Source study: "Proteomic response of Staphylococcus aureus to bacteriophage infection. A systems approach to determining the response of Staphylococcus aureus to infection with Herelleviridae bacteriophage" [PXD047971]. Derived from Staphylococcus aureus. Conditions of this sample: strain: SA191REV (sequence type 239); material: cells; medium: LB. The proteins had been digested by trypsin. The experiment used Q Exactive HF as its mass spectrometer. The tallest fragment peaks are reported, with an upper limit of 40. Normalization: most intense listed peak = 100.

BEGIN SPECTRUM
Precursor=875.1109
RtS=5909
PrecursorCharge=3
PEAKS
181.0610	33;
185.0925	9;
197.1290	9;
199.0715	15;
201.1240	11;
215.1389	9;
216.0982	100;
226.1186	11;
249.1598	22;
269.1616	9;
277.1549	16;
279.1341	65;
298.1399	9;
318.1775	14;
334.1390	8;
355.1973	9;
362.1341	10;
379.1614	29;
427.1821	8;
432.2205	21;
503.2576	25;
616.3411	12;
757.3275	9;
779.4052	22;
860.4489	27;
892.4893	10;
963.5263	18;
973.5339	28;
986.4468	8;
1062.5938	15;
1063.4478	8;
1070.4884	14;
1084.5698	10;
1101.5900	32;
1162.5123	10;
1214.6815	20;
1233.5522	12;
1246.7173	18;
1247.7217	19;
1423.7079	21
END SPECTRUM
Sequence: SQYLEDYNQHVAIVALYLANGNK
Reliability: 0.99
Other possibilities: -
Elemental formula: C118H179N31O37 | Matched intensity: 48% | Cleavages seen: 11 of 22 | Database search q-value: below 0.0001 | Measured neutral mass: 2622.311 Da | Order taken from the database: S1-Q2, L4-V11, A12-I13, G21-K23
What each peak is: 199.07: b2-NH3 | 216.10: b2 | 249.16: int. YL-CO | 277.15: int. YL | 318.18: y3 | 362.13: b3-NH3 | 379.16: b3 | 432.22: y4 | 503.26: y5 | 616.34: y6 | 779.41: y7 | 892.49: y8 | 963.53: y9 | 1062.59: y10 | 1246.72: y12 | 1247.72: y12 13C
Likely also present: FSDGEIQINIEESIR (2+), giving 860.45: y7 | 973.53: y8 | 1101.59: y9 | 1214.68: y10